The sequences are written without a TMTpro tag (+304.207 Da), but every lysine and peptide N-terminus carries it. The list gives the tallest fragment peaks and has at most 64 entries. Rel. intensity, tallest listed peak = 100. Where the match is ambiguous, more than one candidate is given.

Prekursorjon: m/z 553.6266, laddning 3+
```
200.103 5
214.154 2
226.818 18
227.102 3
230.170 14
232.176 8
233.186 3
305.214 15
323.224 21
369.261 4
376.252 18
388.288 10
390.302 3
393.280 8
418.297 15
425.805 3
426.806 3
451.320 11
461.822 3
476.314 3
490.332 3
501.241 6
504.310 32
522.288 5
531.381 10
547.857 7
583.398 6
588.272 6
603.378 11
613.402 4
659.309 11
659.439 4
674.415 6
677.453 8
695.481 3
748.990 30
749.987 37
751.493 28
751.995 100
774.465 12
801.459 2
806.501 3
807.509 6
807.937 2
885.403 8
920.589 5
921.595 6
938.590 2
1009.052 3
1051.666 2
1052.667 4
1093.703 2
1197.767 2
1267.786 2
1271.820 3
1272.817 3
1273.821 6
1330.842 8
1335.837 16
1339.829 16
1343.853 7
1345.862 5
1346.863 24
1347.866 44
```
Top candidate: ILQDPEASPNDR [90%]
Mods: only the fixed ones
Calculated mass: 1657.8596 Da
Error: -1.0 ppm
Intensity explained: 13%
Bonds covered: 7 of 11
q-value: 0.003
From protein: Fumarate hydratase class I (fumB, Q6ML67)
Position in protein: 143-154
Species: Bdellovibrio bacteriovorus
Observed mass: 1657.858 Da
Stretches of unproven order: P5-E6, P9-R12
Matched peaks: 501.241 (y4) | 588.272 (y5) | 659.309 (y6) | 885.403 (y8) | 418.297 (b1) | 531.381 (b2) | 659.439 (b3) | 774.465 (b4) | 390.302 (a1) | 305.214 (tag ion)

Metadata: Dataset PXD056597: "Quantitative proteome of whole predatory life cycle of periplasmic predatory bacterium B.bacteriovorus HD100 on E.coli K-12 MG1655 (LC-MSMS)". Biological source: Bdellovibrio bacteriovorus HD100. Sample conditions: strain: HD100 and K-12 MG1655; material: cell pellet; genotype: wild type; medium: Ca/HEPES buffer. The proteins had been digested by trypsin. The peptides were measured on Orbitrap Fusion Lumos.